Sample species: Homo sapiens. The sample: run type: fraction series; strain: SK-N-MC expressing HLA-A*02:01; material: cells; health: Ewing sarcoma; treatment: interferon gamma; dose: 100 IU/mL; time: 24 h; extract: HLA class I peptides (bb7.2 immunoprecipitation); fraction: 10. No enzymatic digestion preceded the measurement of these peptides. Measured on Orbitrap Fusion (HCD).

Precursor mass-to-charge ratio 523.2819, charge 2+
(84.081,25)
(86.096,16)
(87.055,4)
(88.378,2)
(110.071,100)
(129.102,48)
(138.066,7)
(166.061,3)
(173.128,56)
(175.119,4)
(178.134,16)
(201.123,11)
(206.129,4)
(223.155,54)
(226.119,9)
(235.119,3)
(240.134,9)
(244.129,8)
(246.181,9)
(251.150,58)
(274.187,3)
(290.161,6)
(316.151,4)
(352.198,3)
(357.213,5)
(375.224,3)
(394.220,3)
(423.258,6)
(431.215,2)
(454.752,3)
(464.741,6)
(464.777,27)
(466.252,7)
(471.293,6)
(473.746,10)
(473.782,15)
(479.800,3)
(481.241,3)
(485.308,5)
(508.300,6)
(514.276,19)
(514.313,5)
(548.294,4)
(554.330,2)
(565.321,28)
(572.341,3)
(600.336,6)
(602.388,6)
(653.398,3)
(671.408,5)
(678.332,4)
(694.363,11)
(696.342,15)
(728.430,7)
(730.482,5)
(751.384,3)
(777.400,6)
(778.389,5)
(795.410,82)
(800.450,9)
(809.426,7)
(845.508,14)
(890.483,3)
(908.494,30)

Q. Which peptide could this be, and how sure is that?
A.
* HLTEGPHRV - secure, 99%

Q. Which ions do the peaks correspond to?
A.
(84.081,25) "n/a"
(86.096,16) "imm(L/I)"
(87.055,4) "n/a"
(88.378,2) "n/a"
(110.071,100) "imm(H)"
(129.102,48) "n/a"
(138.066,7) "n/a"
(166.061,3) "n/a"
(173.128,56) "n/a"
(175.119,4) "n/a"
(178.134,16) "n/a"
(201.123,11) "n/a"
(206.129,4) "n/a"
(223.155,54) "a2"
(226.119,9) "n/a"
(235.119,3) "internal PH"
(240.134,9) "n/a"
(244.129,8) "n/a"
(246.181,9) "n/a"
(251.150,58) "b2"
(274.187,3) "y2"
(290.161,6) "n/a"
(316.151,4) "n/a"
(352.198,3) "b3"
(357.213,5) "n/a"
(375.224,3) "n/a"
(394.220,3) "y3-NH3"
(423.258,6) "n/a"
(431.215,2) "n/a"
(454.752,3) "y8++"
(464.741,6) "b8++"
(464.777,27) "n/a"
(466.252,7) "n/a"
(471.293,6) "n/a"
(473.746,10) "n/a"
(473.782,15) "n/a"
(479.800,3) "n/a"
(481.241,3) "b4"
(485.308,5) "n/a"
(508.300,6) "y4"
(514.276,19) "precursor-H2O++"
(514.313,5) "n/a"
(548.294,4) "y5-NH3"
(554.330,2) "n/a"
(565.321,28) "y5"
(572.341,3) "n/a"
(600.336,6) "n/a"
(602.388,6) "n/a"
(653.398,3) "n/a"
(671.408,5) "n/a"
(678.332,4) "n/a"
(694.363,11) "y6"
(696.342,15) "n/a"
(728.430,7) "n/a"
(730.482,5) "n/a"
(751.384,3) "n/a"
(777.400,6) "y7-H2O"
(778.389,5) "y7-NH3"
(795.410,82) "y7"
(800.450,9) "n/a"
(809.426,7) "n/a"
(845.508,14) "n/a"
(890.483,3) "y8-H2O"
(908.494,30) "y8"

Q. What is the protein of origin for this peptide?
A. Tudor-interacting repair regulator protein (NUDT16L1, Q9BRJ7), residues 100 to 108.